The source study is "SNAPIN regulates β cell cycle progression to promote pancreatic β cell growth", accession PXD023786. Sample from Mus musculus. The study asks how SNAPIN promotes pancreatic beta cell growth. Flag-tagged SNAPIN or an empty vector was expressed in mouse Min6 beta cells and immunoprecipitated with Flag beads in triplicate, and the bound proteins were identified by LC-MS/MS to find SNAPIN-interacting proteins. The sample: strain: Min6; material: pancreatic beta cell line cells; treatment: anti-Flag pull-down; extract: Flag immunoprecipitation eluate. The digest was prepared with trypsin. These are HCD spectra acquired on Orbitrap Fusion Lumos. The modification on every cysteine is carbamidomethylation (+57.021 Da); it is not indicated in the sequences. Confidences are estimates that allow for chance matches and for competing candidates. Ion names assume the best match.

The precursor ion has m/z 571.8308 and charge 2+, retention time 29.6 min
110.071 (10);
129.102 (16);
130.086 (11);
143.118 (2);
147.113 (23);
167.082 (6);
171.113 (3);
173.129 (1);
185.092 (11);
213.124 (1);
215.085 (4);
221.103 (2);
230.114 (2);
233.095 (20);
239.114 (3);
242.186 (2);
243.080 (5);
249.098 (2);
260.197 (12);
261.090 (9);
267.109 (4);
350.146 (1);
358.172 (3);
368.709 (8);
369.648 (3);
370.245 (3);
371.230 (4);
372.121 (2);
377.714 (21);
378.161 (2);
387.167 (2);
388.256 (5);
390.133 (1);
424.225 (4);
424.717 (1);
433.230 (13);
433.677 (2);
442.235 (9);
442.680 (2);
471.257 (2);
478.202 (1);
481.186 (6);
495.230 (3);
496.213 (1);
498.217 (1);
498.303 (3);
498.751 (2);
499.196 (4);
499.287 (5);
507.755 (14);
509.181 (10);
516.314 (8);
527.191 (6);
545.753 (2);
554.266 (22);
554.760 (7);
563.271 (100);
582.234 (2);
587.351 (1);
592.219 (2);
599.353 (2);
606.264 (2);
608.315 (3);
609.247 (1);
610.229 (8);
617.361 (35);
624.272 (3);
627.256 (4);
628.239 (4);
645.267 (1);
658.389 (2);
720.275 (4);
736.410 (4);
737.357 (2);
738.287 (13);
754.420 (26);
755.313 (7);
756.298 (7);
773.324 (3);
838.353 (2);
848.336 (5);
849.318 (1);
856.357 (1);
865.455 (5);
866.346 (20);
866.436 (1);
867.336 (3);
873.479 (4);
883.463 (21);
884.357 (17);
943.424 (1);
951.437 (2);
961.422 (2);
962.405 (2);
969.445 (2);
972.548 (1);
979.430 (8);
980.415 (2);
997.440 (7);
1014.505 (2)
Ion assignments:
147.113 → y1
388.256 → y3
516.314 → y4
587.351 → y5
658.389 → y6
873.479 → y8
972.548 → y9
171.113 → b2
129.102 → y1-H2O
130.086 → y1-NH3
370.245 → y3-H2O
371.230 → y3-NH3
498.303 → y4-H2O
499.287 → y4-NH3
143.118 → a2
242.186 → a3
Interpretation: VAVSQAAQLQK
Probability correct: 55%
Other contenders: VAVSQAALQQK (20%); something else (25%)
These differ by one swap of neighbours.